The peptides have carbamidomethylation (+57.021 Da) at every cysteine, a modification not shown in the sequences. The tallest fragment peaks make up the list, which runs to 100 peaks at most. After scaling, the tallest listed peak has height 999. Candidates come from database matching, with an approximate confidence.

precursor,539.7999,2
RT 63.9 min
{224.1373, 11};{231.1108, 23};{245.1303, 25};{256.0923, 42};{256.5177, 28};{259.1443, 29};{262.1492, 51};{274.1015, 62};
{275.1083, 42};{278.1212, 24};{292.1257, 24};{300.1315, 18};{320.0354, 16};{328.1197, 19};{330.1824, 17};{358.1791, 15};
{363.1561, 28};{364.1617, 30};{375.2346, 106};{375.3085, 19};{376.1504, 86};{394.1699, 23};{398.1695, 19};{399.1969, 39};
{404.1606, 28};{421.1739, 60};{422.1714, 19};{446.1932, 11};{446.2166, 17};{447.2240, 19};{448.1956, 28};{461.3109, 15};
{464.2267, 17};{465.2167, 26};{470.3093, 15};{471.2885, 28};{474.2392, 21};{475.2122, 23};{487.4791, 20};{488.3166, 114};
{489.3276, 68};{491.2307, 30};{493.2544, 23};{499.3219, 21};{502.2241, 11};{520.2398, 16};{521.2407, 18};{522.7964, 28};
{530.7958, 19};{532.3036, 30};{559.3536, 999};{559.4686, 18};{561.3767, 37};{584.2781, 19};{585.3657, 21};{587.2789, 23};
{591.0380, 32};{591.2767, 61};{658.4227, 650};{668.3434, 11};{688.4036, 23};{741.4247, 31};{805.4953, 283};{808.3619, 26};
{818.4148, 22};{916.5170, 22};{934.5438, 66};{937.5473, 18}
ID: GSEFVALISR, probability 99%
Modified residues: none | Elemental formula: C48H79N13O15 | Theoretical neutral mass: 1077.5819 Da | Share of listed intensity explained: 68% | Backbone bonds with an ion: 7 of 9 | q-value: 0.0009 | From protein: DNA helicase RecQ (Fjoh_0281, A5FNA4) | Specificity: one end was not made by the enzyme
Labelled peaks: b(3)-H2O 256.0923, y(2) 262.1492, b(3) 274.1015, y(3) 375.2346, b(4) 421.1739, internal EFVA 447.2240, y(4)-H2O 470.3093, y(4)-NH3 471.2885, y(4) 488.3166, b(5)-H2O 502.2241, b(5) 520.2398, precursor-H2O 2+ 530.7958, y(5) 559.3536, b(6) 591.2767, y(6) 658.4227, y(7) 805.4953, y(8)-H2O 916.5170, y(8) 934.5438

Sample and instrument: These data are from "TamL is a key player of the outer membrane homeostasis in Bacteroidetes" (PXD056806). organism=Flavobacterium johnsoniae. Recorded for this sample: medium: CYE medium. The digest was prepared with trypsin. The instrument used was timsTOF Pro.